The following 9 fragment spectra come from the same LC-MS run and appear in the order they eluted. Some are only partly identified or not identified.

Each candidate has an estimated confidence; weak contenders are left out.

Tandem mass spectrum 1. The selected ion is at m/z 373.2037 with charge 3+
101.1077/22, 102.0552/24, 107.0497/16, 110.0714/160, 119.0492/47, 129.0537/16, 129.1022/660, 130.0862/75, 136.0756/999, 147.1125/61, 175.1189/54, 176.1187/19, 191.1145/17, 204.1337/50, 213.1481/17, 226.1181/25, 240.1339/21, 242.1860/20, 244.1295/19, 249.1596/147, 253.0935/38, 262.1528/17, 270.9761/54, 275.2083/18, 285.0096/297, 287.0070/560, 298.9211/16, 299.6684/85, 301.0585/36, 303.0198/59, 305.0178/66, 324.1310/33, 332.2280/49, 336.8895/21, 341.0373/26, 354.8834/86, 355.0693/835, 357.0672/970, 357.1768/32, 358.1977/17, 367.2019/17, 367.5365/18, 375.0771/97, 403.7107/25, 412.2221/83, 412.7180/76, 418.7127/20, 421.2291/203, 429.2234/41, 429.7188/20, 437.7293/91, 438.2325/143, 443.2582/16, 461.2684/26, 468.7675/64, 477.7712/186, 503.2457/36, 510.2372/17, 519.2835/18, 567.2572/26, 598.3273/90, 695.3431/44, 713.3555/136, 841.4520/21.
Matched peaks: immonium Y = 136.0756, y1-H2O+ = 129.1022, y6++ = 421.2291, y7++ = 477.7712, immonium H = 110.0714, a2+ = 249.1596, y5+ = 713.3555, y4+ = 598.3273, y4++ = 299.6684, y6-H2O++ = 412.2221, y6-NH3++ = 412.7180, y1-NH3+ = 130.0862, y7-H2O++ = 468.7675, y1+ = 147.1125, y2+ = 332.2280, y5-H2O+ = 695.3431, b4-NH3+ = 503.2457, y3+ = 461.2684, immonium E = 102.0552, immonium K = 101.1077, y6+ = 841.4520, precursor-H2O+++ iso1 = 367.5365, precursor-H2O+++ = 367.2019, y3-H2O+ = 443.2582
Candidate peptides:
  YLKDHEK[Carbamidomethyl]K (55%)
  YLKDHE[Carbamidomethyl]KK (20%)

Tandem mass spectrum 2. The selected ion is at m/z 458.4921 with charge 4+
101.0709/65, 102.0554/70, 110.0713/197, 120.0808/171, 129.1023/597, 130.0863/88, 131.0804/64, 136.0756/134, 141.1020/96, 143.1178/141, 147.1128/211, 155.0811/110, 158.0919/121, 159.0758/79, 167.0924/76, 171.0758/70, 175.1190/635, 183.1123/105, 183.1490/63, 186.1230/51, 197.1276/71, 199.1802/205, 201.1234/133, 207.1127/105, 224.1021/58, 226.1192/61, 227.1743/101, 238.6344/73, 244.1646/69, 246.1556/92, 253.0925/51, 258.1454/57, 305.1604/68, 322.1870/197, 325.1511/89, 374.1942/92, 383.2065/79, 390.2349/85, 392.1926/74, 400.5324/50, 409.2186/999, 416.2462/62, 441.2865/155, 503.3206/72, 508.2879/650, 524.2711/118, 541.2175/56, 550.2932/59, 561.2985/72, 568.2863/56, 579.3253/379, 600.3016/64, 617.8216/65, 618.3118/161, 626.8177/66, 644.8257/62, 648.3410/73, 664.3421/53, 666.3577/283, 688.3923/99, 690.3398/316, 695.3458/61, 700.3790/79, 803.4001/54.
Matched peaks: y3+ = 409.2186, y4+ = 508.2879, y1+ = 175.1190, y5+ = 579.3253, y6+ = 666.3577, immonium H = 110.0713, y2+ = 322.1870, immonium F = 120.0808, y1-NH3+ = 158.0919, PG internal = 155.0811, b3-H2O++ = 141.1020, SA internal = 159.0758, y3-NH3+ = 392.1926, y6-H2O+ = 648.3410, b4-NH3++ = 238.6344, y2-NH3+ = 305.1604, b12++ = 626.8177, SA-CO internal = 131.0804, b6+ = 695.3458, SAV internal = 258.1454, y16+++ = 568.2863
Candidate peptides:
  KVAH[Carbamidomethyl]SDKPGSTSAVSFR (35%)
  [Carbamidomethyl]-KVAHSDKPGSTSAVSFR (20%)
  KVAHSD[Carbamidomethyl]KPGSTSAVSFR (15%)

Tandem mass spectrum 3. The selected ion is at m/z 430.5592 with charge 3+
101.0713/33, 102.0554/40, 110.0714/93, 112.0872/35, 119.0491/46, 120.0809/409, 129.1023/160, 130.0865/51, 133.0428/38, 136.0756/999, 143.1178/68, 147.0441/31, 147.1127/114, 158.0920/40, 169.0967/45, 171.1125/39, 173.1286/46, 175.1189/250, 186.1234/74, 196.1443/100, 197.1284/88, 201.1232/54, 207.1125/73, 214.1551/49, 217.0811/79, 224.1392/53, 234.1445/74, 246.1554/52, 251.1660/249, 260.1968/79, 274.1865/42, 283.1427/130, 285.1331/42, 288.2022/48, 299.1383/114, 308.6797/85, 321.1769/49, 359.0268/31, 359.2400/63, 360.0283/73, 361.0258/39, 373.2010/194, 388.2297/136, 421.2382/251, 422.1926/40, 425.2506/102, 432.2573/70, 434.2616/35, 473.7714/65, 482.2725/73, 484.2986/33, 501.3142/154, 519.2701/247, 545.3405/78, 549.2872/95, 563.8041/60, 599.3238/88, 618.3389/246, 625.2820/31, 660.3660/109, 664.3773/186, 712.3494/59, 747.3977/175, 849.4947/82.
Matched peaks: immonium Y = 136.0756, y1+ = 175.1189, y5+ = 664.3773, y4+ = 501.3142, y3+ = 388.2297, a2+ = 299.1383, y6++ = 425.2506, y6+ = 849.4947, y7++ = 482.2725, y8++ = 563.8041, y2+ = 274.1865, y1-NH3+ = 158.0920, immonium R-NH3 = 112.0872
Candidate peptides:
  YYNK[Carbamidomethyl]YINVR (90%)
Elemental formula: C60H88N16O16
Theoretical neutral mass: 1288.6564 Da
Intensity explained: 33%
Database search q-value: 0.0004
Stretches of unproven order: none

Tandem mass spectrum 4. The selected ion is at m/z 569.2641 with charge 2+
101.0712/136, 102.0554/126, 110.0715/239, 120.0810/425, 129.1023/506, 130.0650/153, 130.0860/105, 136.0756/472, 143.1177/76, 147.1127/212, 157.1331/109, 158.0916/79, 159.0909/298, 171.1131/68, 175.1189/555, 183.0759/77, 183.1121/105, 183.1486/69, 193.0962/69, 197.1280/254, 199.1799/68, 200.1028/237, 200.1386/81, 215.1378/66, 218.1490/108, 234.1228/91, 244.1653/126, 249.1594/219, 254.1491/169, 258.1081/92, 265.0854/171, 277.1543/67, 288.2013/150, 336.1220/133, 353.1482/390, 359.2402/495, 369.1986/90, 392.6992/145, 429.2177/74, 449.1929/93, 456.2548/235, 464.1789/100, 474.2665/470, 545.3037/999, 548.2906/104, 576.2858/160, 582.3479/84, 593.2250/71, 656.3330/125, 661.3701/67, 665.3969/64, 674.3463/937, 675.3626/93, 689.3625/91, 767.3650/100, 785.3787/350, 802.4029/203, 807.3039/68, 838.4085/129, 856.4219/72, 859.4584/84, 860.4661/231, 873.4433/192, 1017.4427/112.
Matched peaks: y5+ = 545.3037, y6+ = 674.3463, y1+ = 175.1189, y3+ = 359.2402, y4+ = 474.2665, y7-NH3+ = 785.3787, AQ internal = 200.1028, y4-H2O+ = 456.2548, y7+ = 802.4029, y8+ = 873.4433, b2+ = 265.0854, y2+ = 288.2013, y7-H2O++ = 392.6992, immonium Q = 101.0712, b3+ = 336.1220, immonium E = 102.0554, y6-H2O+ = 656.3330, b4+ = 464.1789, QE internal = 258.1081, y1-NH3+ = 158.0916, y8-NH3+ = 856.4219, b5+ = 593.2250
Candidate peptides:
  LC[Trioxidation]AQEADALR (90%)
Elemental formula: C44H76N14O19S
Theoretical neutral mass: 1136.5132 Da
Intensity explained: 49%
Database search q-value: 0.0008
Stretches of unproven order: L1-C2

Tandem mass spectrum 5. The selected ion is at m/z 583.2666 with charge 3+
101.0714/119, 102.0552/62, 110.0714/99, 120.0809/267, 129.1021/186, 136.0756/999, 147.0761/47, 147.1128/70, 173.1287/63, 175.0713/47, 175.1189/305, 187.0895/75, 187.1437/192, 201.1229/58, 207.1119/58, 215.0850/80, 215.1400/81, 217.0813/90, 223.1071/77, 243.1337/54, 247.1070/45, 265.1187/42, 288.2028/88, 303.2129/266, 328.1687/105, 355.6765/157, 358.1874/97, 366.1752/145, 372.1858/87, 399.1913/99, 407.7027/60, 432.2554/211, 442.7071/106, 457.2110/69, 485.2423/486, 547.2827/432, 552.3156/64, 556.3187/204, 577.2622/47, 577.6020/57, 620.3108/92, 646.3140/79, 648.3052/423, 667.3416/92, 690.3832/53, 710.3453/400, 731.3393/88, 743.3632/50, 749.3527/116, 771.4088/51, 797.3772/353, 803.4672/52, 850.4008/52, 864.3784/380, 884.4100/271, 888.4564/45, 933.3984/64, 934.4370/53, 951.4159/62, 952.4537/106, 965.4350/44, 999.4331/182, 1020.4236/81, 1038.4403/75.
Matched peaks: immonium Y = 136.0756, b4+ = 485.2423, y4+ = 547.2827, b5+ = 648.3052, y5+ = 710.3453, b7+ = 864.3784, y6+ = 797.3772, y1+ = 175.1189, y7+ = 884.4100, y2+ = 303.2129, y3+ = 432.2554, y8+ = 999.4331, y5++ = 355.6765, b6+ = 749.3527, y7++ = 442.7071, y6++ = 399.1913, a5+ = 620.3108, TD internal = 217.0813, b6-H2O+ = 731.3393, b9-H2O+ = 1020.4236, b9+ = 1038.4403, b8-H2O+ = 933.3984, b8+ = 951.4159, immonium E = 102.0552, precursor-H2O+++ iso1 = 577.6020, SS internal = 175.0713, precursor-H2O+++ = 577.2622, SS-CO internal = 147.0761, YT-H2O internal = 247.1070, YT internal = 265.1187
Candidate peptides:
  M[Oxidation]LLE[Dehydrated]YTDSSYDEKR (65%)
  M[Oxidation]LLEYT[Dehydrated]DSSYDEKR (20%)

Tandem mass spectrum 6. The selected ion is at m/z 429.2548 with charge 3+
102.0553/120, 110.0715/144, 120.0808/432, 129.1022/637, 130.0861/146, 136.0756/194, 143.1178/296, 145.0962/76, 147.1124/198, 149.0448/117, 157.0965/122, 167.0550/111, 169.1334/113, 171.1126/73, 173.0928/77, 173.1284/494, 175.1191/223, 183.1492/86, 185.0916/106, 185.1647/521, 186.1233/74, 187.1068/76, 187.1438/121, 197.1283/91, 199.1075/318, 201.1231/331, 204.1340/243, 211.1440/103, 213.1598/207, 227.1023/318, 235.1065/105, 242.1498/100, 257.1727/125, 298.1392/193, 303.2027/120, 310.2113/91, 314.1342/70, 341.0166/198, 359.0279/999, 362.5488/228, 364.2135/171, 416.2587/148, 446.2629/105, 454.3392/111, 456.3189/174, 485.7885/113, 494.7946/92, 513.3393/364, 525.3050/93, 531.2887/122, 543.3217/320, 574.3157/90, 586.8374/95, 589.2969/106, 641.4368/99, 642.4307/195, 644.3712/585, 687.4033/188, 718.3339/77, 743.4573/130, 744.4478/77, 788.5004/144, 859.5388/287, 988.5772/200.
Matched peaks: nothing assigned
Candidate peptides: unassigned

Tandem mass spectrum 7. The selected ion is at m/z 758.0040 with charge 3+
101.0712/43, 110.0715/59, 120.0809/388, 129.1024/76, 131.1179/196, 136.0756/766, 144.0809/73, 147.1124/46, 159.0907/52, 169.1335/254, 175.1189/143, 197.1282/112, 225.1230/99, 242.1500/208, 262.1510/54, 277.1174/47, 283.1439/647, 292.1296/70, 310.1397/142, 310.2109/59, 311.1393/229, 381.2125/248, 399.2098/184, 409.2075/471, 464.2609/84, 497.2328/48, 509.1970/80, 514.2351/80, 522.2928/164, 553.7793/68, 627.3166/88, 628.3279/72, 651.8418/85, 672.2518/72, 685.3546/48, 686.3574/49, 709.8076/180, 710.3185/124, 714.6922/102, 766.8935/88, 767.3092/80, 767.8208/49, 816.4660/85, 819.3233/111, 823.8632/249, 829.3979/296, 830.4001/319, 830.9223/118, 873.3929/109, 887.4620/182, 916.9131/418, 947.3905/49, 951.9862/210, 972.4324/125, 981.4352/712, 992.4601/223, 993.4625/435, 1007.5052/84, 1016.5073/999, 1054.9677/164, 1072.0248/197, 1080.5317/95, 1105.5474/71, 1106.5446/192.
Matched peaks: immonium Y = 136.0756, y14++ = 981.4352, a2+ = 283.1439, b8-NH3+ = 993.4625, y13++ = 916.9131, immonium F = 120.0809, y11++ = 823.8632, b2+ = 311.1393, y9++ = 709.8076, y15++ = 1054.9677, y1+ = 175.1189, y14-H2O++ = 972.4324, y5+ = 819.3233, y12++ = 873.3929, y3+ = 509.1970, y4+ = 672.2518, immonium W = 159.0907, y6+ = 947.3905, b8-NH3++ = 497.2328, FE internal = 277.1174, immonium Q = 101.0712
Candidate peptides:
  YFESVLDREWQFYC[Propionamide]C[Carbamidomethyl]R (75%)

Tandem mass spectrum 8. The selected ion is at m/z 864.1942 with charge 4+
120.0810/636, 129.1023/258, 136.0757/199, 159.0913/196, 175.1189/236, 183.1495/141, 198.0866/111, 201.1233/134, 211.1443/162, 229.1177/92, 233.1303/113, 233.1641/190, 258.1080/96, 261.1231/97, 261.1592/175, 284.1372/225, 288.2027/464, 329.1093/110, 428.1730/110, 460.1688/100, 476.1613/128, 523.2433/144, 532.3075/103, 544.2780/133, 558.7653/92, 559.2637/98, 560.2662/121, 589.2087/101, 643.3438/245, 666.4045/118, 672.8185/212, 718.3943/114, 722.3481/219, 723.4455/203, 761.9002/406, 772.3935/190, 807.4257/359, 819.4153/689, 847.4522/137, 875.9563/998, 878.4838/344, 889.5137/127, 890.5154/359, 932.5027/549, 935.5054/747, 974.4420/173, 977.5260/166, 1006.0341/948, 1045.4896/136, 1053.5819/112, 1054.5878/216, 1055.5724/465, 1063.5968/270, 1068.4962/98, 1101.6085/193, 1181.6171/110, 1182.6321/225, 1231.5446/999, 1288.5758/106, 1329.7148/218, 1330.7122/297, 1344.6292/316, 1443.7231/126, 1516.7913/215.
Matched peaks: b12+ = 1231.5446, y16++ = 875.9563, y18++ = 1006.0341, y8+ = 935.5054, y15++ = 819.4153, immonium F = 120.0810, y17++ = 932.5027, y19++ = 1055.5724, y2+ = 288.2027, y14++ = 761.9002, b13+ = 1344.6292, y12-H2O+ = 1330.7122, y9+ = 1063.5968, b6+ = 643.3438, y1+ = 175.1189, immonium Y = 136.0757, FL-CO internal = 233.1641, b7+ = 772.3935, FL internal = 261.1592, b9+ = 974.4420, b10+ = 1045.4896, VE-CO internal = 201.1233, b5+ = 544.2780, y6+ = 666.4045, y13++ = 718.3943, a2+ = 233.1303, y9++ = 532.3075, b2+ = 261.1231, DAA internal = 258.1080, VE internal = 229.1177
Candidate peptides:
  YPPSVVESDAADIVFLIDSSDAVKPD[Carbamidomethyl]GIAHIR (30%)
  YPPSVVESDAADIVFLIDSSDAVKPDGIAH[Carbamidomethyl]IR (25%)
  YPPSVVESDAADIVFLIDSSDAVK[Carbamidomethyl]PDGIAHIR (10%)
  PYPSVVESDAADIVFLIDSSDAVKPDGIAH[Carbamidomethyl]IR (10%)

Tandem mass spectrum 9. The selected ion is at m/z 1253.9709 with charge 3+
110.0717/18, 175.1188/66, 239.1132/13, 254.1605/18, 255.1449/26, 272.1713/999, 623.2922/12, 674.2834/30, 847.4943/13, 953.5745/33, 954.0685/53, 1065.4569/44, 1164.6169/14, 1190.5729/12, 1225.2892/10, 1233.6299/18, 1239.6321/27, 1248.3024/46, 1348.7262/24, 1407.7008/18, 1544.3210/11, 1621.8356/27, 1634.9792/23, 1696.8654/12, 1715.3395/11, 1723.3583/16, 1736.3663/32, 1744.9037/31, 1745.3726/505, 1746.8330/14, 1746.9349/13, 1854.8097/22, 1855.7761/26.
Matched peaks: y2+ = 272.1713, y1+ = 175.1188, y17++ iso1 = 954.0685, precursor-NH3+++ = 1248.3024, b9+ = 1065.4569, y17++ = 953.5745, b31-NH3++ = 1736.3663, b31++ = 1744.9037, b6+ = 674.2834, y2-NH3+ = 255.1449, b16+ = 1854.8097, immonium H = 110.0717, y2-H2O+ = 254.1605, b2+ = 239.1132, y15++ = 847.4943
Candidate peptides:
  HTIQGDYIDTMEEIADLVGVRPNILPLVFTDPR with a sodium ion in place of a proton (+21.982 Da) (unlocalised) (40%)

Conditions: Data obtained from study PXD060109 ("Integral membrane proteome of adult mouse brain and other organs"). The sample material stems from Mus musculus. The sample: genotype: wild type; material: bladder; extract: integral membrane fraction (carbonate-extracted); time: adult. Enzyme: trypsin.